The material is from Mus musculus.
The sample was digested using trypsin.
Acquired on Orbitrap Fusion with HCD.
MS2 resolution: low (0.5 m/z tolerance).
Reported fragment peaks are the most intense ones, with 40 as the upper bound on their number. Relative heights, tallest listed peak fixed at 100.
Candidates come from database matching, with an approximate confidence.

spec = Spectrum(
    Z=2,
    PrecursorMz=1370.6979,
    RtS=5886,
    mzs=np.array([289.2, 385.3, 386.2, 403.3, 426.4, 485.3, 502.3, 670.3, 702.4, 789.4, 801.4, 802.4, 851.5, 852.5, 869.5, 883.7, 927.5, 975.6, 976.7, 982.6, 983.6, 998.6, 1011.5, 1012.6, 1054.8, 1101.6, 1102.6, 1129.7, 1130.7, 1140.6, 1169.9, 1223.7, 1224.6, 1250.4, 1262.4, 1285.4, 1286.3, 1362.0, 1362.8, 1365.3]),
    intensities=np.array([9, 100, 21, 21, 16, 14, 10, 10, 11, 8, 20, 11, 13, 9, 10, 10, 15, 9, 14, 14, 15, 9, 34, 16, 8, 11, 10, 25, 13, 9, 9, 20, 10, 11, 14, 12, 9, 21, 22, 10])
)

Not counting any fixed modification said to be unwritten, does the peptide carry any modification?
The answer is no.

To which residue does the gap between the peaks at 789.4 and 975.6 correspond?
The gap is 186.2, which matches tryptophan (W), residue mass 186.1.

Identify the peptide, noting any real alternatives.
  RLDPGMMPLPDTAAGLEWSSLVNAAK - 99%

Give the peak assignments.
289.2 → y3+
403.3 → y4+
502.3 → y5+
702.4 → y7+
789.4 → y8+
975.6 → y9+
1101.6 → y21++
385.3 → b3+
670.3 → b6+
801.4 → b7+
1011.5 → b9+
1223.7 → b11+
976.7 → b18++
485.3 → y5-NH3+
983.6 → a9+
1362.0 → parent-H2O++
802.4 → b7+ M+1
1012.6 → b9+ M+1
1224.6 → b11+ M+1

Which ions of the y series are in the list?
y3, y4, y5, y7, y8, y9 and y21.

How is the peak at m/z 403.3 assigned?
The signal at m/z 403.3 is annotated y4+: the last 4 residues (NAAK), charge 1+.

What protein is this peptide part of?
Signal-induced proliferation-associated 1-like protein 3 (Sipa1l3, G3X9J0), residues 1628 to 1653.